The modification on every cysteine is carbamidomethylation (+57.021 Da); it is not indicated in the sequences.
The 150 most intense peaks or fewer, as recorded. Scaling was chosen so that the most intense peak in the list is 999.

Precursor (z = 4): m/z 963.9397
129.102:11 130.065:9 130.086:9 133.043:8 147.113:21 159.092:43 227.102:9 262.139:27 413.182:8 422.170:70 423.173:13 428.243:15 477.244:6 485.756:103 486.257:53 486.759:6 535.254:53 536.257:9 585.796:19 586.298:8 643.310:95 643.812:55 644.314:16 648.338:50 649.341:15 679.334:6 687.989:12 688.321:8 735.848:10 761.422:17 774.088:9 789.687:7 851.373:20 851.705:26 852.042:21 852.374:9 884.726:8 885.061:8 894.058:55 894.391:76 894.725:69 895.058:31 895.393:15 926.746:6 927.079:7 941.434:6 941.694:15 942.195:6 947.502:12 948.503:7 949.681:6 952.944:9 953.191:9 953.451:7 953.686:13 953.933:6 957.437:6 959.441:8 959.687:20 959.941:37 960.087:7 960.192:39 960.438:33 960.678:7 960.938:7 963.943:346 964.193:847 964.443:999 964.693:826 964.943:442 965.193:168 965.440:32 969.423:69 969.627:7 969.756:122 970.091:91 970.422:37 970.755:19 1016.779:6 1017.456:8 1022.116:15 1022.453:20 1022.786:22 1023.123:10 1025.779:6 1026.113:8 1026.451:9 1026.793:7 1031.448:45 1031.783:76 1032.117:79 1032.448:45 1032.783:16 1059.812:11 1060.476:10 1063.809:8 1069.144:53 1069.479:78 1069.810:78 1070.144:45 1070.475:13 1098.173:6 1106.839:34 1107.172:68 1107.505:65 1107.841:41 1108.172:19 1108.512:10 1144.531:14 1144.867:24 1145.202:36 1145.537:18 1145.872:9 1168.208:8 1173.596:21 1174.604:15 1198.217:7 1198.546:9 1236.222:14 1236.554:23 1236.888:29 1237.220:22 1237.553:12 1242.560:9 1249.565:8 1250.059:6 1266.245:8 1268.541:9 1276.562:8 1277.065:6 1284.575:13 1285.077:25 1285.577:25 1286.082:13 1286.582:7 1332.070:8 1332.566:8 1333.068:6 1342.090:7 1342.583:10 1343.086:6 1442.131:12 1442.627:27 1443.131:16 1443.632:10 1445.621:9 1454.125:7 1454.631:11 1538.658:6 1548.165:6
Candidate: RARTLQEDAEDAGGFCQRCGSGEQPEWILLCDK
Assignment confidence: firm
Alternative assignments: -
Monoisotopic mass: 3851.7414 Da
Precursor mass error: -3.0 ppm
Bonds covered: 15 of 32
Peaks accounted for: 129.102 is y1-H2O, 130.086 is y1-NH3, 133.043 is immonium C(cam), 147.113 is y1, 159.092 is immonium W, 227.102 is internal-PE, 262.139 is y2, 413.182 is internal-PEW, 422.170 is y3, 423.173 is y3 13C, 428.243 is b7++, 477.244 is b8-NH3++, 485.756 is b8++, 486.257 is b8++ 13C, 486.759 is b8++ 13C2, 535.254 is y4, 536.257 is y4 13C, 585.796 is b10++, 586.298 is b10++ 13C, 643.310 is b11++, 643.812 is b11++ 13C, 644.314 is b11++ 13C2, 648.338 is y5, 649.341 is y5 13C, 687.989 is b18+++, 688.321 is b18+++ 13C, 735.848 is b14++, 761.422 is y6, 851.373 is b23+++, 851.705 is b23+++ 13C, 852.042 is b23+++ 13C2, 852.374 is b23+++ 13C3, 894.058 is b24+++, 894.391 is b24+++ 13C, 894.725 is b24+++ 13C2, 895.058 is b24+++ 13C3, 947.502 is y7, 948.503 is y7 13C, 959.441 is p-H2O++++, 959.687 is p-NH3++++, 959.941 is p-NH3++++ 13C, 960.192 is p-NH3++++ 13C2, 960.438 is p-NH3++++ 13C3, 963.943 is p++++, 964.193 is p++++ 13C, 964.443 is p++++ 13C2, 964.693 is p++++ 13C3, 969.423 is b26+++, 969.756 is b26+++ 13C, 970.091 is b26+++ 13C2, 970.422 is b26+++ 13C3, 1031.448 is b27+++, 1031.783 is b27+++ 13C, 1032.117 is b27+++ 13C2, 1032.448 is b27+++ 13C3, 1069.144 is b28+++, 1069.479 is b28+++ 13C, 1069.810 is b28+++ 13C2, 1070.144 is b28+++ 13C3, 1106.839 is b29+++, 1107.172 is b29+++ 13C, 1107.505 is b29+++ 13C2, 1107.841 is b29+++ 13C3, 1144.531 is b30+++, 1144.867 is b30+++ 13C, 1145.202 is b30+++ 13C2, 1145.537 is b30+++ 13C3, 1173.596 is y9, 1174.604 is y9 13C, 1236.222 is b32+++, 1236.554 is b32+++ 13C, 1236.888 is b32+++ 13C2, 1237.220 is b32+++ 13C3, 1276.562 is b23++, 1277.065 is b23++ 13C, 1284.575 is y22++, 1285.077 is y22++ 13C, 1285.577 is y22++ 13C2, 1286.082 is y22++ 13C3, 1332.070 is b24-NH3++, 1332.566 is b24-NH3++ 13C, 1333.068 is b24-NH3++ 13C2, 1442.131 is y25++, 1442.627 is y25++ 13C, 1443.131 is y25++ 13C2, 1443.632 is y25++ 13C3

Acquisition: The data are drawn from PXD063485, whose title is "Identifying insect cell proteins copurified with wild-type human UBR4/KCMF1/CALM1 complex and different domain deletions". Sample origin: Trichoplusia ni. Sample conditions: strain: High Five cells; material: purified recombinant human UBR4/KCMF1/CALM1 complex with copurified insect proteins; extract: HisTrap affinity and size-exclusion purification. The protease used was trypsin. Fragmentation: HCD; instrument: Orbitrap Exploris 480.